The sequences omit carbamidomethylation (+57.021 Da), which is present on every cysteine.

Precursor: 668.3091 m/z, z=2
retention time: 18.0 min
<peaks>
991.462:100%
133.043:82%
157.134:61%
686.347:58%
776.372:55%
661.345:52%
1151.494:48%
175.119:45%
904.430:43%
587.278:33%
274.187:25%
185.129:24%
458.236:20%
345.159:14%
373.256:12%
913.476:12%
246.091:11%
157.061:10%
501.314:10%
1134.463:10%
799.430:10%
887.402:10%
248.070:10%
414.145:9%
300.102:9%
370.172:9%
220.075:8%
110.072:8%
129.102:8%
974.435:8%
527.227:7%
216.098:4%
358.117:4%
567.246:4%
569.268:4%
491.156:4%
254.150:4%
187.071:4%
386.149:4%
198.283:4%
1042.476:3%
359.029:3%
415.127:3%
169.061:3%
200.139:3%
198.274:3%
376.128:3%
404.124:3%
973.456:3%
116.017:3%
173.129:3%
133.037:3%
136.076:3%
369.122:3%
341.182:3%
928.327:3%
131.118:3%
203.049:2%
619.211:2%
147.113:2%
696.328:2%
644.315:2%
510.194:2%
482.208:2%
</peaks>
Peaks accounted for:
991.462  y(8)+
133.043  imm. C(cam)
157.134  a(2)+
776.372  y(6)+
661.345  y(5)+
1151.494  y(9)+
175.119  y(1)+
904.430  y(7)+
274.187  y(2)+
185.129  b(2)+
345.159  b(3)+
373.256  y(3)+
501.314  y(4)+
1134.463  y(9)-NH3+
887.402  y(7)-NH3+
248.070  CS internal
220.075  CS-CO internal
974.435  y(8)-NH3+
216.098  SQ internal
358.117  CSQ-H2O internal
567.246  y(9)-H2O++
491.156  CSQD internal
376.128  CSQ internal
404.124  QDC internal
973.456  y(8)-H2O+
644.315  y(5)-NH3+
First choice: ALCSQDCQVVR (confidence 99%)
Chemical formula: C52H90N18O19S2 | Calculated monoisotopic mass: 1334.6071 Da | Precursor mass error: -2.6 ppm | Bond coverage: 9 of 10 | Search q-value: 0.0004 | Protein match: Mucin-5AC (MUC5AC, P98088) | Observed mass: 1334.604 Da | Residues whose order the peaks leave open: A1-L2

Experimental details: Species: Homo sapiens. Sample details: material: sputum. The proteins had been digested by trypsin. The experiment used Q Exactive HF as its mass spectrometer.